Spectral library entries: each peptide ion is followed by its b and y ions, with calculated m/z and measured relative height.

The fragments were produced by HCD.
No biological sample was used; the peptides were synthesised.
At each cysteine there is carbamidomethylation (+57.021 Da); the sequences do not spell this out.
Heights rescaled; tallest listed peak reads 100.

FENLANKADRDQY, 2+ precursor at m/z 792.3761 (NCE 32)
[
182.081 [3] <y1+>
277.118 [65] <b2+>
310.140 [7] <y2+>
391.161 [100] <b3+>
448.217 [3] <y7++>
504.245 [13] <b4+>
505.239 [10] <y8++>
540.757 [10] <y9++>
575.282 [10] <b5+>
581.268 [30] <y4+>
597.299 [13] <y10++>
637.810 [15] <b11++>
654.321 [28] <y11++>
696.295 [23] <y5+>
701.839 [8] <b12++>
718.842 [8] <y12++>
767.332 [62] <y6+>
895.427 [40] <y7+>
1003.484 [3] <b9+>
1009.470 [72] <y8+>
1080.507 [90] <y9+>
1193.591 [18] <y10+>
1274.612 [3] <b11+>
1307.634 [17] <y11+>
]

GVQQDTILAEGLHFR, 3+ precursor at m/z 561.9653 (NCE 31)
[
157.097 [40] <b2+>
175.119 [16] <y1+>
230.127 [6] <y3++>
285.156 [23] <b3+>
315.180 [14] <y5++>
322.187 [22] <y2+>
379.701 [10] <y6++>
413.214 [11] <b4+>
415.219 [39] <y7++>
459.246 [36] <y3+>
471.761 [64] <y8++>
528.303 [28] <y9++>
572.330 [10] <y4+>
578.827 [20] <y10++>
629.352 [64] <y5+>
636.341 [37] <y11++>
700.370 [33] <y12++>
742.373 [3] <b7+>
755.388 [50] <b14++>
758.394 [60] <y6+>
764.399 [20] <y13++>
829.432 [100] <y7+>
942.516 [77] <y8+>
1055.600 [14] <y9+>
1156.647 [8] <y10+>
1271.674 [11] <y11+>
]

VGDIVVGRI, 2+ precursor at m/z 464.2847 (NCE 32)
[
132.102 [2] <y1+>
157.097 [16] <b2+>
272.124 [69] <b3+>
288.203 [1] <y2+>
345.224 [23] <y3+>
385.208 [13] <b4+>
444.293 [65] <y4+>
484.277 [3] <b5+>
543.361 [100] <y5+>
656.445 [31] <y6+>
771.472 [27] <y7+>
828.494 [58] <y8+>
]

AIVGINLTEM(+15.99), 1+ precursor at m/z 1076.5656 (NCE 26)
[
166.053 [8] <y1+>
185.128 [4] <b2+>
284.197 [6] <b3+>
295.096 [22] <y2+>
341.218 [43] <b4+>
396.144 [42] <y3+>
454.302 [33] <b5+>
509.228 [32] <y4+>
568.345 [70] <b6+>
623.271 [83] <y5+>
681.429 [100] <b7+>
736.355 [9] <y6+>
782.477 [37] <b8+>
793.376 [38] <y7+>
892.444 [39] <y8+>
911.520 [21] <b9+>
]

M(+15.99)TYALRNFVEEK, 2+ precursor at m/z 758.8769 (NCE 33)
[
147.113 [77] <y1+>
249.090 [54] <b2+>
276.155 [100] <y2+>
405.198 [38] <y3+>
412.154 [23] <b3+>
504.266 [23] <y4+>
507.247 [15] <b8++>
634.835 [23] <y10++>
685.359 [23] <y11++>
765.378 [15] <y6+>
866.419 [15] <b7+>
921.479 [31] <y7+>
1013.487 [31] <b8+>
1034.563 [23] <y8+>
1105.600 [31] <y9+>
1112.556 [38] <b9+>
1241.598 [54] <b10+>
1268.663 [38] <y10+>
1370.641 [23] <b11+>
]

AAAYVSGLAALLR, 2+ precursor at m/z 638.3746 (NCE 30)
[
143.081 [16] <b2+>
175.119 [5] <y1+>
214.119 [35] <b3+>
288.203 [3] <y2+>
377.182 [20] <b4+>
401.287 [3] <y3+>
472.324 [8] <y4+>
476.250 [6] <b5+>
543.361 [15] <y5+>
563.282 [2] <b6+>
656.445 [6] <y6+>
713.467 [30] <y7+>
800.499 [100] <y8+>
899.567 [48] <y9+>
1062.631 [12] <y10+>
1133.668 [5] <y11+>
]

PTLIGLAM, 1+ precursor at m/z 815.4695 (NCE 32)
[
199.108 [33] <b2+>
221.095 [9] <y2+>
312.192 [100] <b3+>
425.276 [37] <b4+>
482.297 [39] <b5+>
504.285 [8] <y5+>
595.381 [26] <b6+>
666.419 [13] <b7+>
]